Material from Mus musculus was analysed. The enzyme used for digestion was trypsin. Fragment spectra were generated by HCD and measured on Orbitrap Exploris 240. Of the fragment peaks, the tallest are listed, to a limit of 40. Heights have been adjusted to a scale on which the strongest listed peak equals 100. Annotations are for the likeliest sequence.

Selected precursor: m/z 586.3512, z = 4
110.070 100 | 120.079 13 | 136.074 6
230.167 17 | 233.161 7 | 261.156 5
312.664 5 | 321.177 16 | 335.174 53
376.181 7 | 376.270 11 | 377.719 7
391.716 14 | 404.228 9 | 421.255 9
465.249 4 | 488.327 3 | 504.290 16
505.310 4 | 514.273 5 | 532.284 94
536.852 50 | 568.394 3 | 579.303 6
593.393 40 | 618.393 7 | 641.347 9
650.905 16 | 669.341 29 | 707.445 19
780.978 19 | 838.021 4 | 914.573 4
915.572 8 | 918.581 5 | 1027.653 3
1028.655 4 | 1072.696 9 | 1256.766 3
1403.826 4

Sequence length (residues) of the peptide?
Number of residues: 14.

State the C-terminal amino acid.
K (lysine).

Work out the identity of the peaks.
y1 376.270; y2 505.310; y3 618.393; y4 2+ 488.327; y5 1072.696; y5 2+ 536.852; y6 2+ 593.393; y7 2+ 650.905; y8 2+ 707.445; y9 2+ 780.978; b2 404.228; b3 532.284; b4 669.341; b4 2+ 335.174; b5 2+ 391.716; b6 2+ 465.249; b8 2+ 579.303; b3-H2O 514.273; a3 504.290; a4 641.347; int LF-CO 233.161; int LF 261.156; int FLD 376.181; int LPK(tmt) 568.394; immonium H 110.070; immonium F 120.079; cleaved tag 230.167

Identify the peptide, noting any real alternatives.
(tmt)-SSQHLFLDLPK(tmt)LEK(tmt)
Est. probability: 0.99
Close rivals: nothing close

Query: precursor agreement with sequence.
Theory gives m/z 586.3567; the error is then -9.4 ppm.

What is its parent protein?
Methionine--tRNA ligase, cytoplasmic (Mars1, Q68FL6), residues 448 to 461.

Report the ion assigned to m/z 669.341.
m/z 669.341 represents b4, namely the first 4 residues (SSQH), charge 1+.